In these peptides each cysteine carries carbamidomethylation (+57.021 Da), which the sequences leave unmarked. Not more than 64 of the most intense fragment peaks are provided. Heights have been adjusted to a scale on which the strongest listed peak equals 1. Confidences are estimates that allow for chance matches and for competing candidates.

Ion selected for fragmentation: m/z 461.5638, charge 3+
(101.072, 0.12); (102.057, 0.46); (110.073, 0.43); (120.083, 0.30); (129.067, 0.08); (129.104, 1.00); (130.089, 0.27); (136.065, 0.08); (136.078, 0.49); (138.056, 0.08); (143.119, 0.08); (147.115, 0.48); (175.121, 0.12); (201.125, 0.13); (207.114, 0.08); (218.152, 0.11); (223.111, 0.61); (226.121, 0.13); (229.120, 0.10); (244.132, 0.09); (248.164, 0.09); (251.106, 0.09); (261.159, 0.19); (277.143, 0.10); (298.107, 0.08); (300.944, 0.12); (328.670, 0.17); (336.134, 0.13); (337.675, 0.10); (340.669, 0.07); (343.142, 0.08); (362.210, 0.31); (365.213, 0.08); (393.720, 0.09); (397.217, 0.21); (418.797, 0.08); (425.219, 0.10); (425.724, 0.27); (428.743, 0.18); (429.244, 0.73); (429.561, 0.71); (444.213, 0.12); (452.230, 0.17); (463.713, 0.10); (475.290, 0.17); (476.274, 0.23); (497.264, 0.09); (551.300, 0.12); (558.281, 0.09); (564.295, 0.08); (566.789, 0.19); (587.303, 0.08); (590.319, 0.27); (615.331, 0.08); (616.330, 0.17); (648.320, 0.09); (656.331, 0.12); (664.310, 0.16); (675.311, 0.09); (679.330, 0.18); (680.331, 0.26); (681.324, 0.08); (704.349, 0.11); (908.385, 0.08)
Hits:
* SYREQEDLTNK	99%
Modifications: none | Chemical formula: C57H91N17O23 | Precursor mass error: +16.0 ppm | Backbone bonds with an ion: 8 of 10 | Measured neutral mass: 1381.670 Da
Peak assignments:
immonium Q: 101.072
immonium E: 102.057
y1-H2O+: 129.104
y1-NH3+: 130.089
immonium Y: 136.078
y1+: 147.115
a2+: 223.111
y2-NH3+: 244.132
b2+: 251.106
y2+: 261.159
y3+: 362.210
internal-DLTN: 444.213
y4+: 475.290
y9-NH3++: 558.281
y9++: 566.789
y5+: 590.319
y10++: 648.320
b5+: 664.310
b7+: 908.385

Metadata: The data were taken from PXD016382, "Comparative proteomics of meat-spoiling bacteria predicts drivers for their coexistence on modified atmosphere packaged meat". The sample: material: bacterial cells; medium: meat simulation medium; time: exponential growth phase. Cleaved with trypsin. Precursors were fragmented using HCD; instrument: Q Exactive HF-X.